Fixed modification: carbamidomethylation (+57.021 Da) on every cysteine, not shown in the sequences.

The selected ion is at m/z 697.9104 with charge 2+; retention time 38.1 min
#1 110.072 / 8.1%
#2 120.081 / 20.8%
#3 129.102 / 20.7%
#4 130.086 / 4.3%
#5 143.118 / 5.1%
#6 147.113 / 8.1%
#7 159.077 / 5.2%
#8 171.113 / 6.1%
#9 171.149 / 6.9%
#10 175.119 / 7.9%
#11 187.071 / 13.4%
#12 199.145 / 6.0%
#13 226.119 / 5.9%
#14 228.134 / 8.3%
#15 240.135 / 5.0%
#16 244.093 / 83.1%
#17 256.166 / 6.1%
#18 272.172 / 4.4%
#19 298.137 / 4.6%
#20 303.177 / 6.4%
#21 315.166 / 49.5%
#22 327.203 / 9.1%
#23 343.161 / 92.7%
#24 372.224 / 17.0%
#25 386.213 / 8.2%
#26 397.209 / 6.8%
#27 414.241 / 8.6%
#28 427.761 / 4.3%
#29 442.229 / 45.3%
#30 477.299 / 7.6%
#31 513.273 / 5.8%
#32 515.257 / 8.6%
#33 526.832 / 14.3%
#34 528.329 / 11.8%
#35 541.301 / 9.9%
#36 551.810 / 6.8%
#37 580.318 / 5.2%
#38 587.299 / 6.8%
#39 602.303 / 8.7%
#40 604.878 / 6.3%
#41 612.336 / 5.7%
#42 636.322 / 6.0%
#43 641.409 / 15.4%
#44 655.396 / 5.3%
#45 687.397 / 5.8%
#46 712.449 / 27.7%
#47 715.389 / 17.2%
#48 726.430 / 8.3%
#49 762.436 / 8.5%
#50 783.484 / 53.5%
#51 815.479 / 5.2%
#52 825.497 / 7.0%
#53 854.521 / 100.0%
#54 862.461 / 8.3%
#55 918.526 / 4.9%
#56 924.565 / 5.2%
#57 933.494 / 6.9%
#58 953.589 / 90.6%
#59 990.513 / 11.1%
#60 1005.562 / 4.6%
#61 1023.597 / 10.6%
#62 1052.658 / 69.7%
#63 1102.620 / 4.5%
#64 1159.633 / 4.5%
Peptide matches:
- DAGVVVAAALRPQK	secure, 99%
Modified residues: none
Chemical formula: C61H107N19O18
Calculated monoisotopic mass: 1393.8041 Da
Mass error: +1.5 ppm
Intensity explained: 78%
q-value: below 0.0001
Taxon: Frankia alni
Order taken from the database: D1-A2, P12-Q13
Identified fragments: 147.113 is y1, 372.224 is y3, 528.329 is y4, 641.409 is y5, 712.449 is y6, 783.484 is y7, 854.521 is y8, 427.761 is y8^2, 953.589 is y9, 477.299 is y9^2, 1052.658 is y10, 526.832 is y10^2, 604.878 is y12^2, 187.071 is b2, 244.093 is b3, 343.161 is b4, 442.229 is b5, 541.301 is b6, 612.336 is b7, 1023.597 is b11, 129.102 is y1-H2O, 130.086 is y1-NH3, 159.077 is a2, 315.166 is a4, 143.118 is int(VA-CO), 171.113 is int(VA), 171.149 is int(VV-CO), 199.145 is int(VV), 226.119 is int(PQ), 228.134 is int(AGV), 256.166 is int(GVV), 327.203 is int(AGVV)
Likely co-fragmented peptide: RPGGSFIFAGPSGVGKTELSK/3 at m/z 698.04, with 602.303 is b6, 715.389 is b7, 762.436 is y7, 862.461 is b8, 918.526 is y9, 933.494 is b9, 990.513 is b10, 1005.562 is y10, 1159.633 is y12

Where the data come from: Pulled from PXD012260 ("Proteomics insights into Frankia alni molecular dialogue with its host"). The sample was sourced from Frankia alni ACN14a. Digestion: trypsin. The experiment used Q Exactive as its mass spectrometer.